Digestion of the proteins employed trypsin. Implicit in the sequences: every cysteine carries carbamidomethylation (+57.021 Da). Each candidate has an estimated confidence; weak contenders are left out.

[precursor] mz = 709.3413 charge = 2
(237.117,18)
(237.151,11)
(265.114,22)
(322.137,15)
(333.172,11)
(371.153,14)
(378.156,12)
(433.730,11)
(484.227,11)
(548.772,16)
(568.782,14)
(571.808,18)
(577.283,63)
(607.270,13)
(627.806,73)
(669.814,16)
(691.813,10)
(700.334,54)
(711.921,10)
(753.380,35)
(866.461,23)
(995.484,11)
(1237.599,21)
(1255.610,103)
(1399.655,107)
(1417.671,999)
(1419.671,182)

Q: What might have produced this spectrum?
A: {"YTGTEIKYEGEK": "99%"}

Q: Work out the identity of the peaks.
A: y3 333.172 | y6 753.380 | y7 866.461 | y7²⁺ 433.730 | y8 995.484 | y9²⁺ 548.772 | y10²⁺ 577.283 | y11²⁺ 627.806 | b2 265.114 | b3 322.137 | y5-H2O 607.270 | y10-NH3²⁺ 568.782 | y11-NH3 1237.599 | a2 237.117 | precursor-H2O²⁺ 700.334 | precursor 1417.671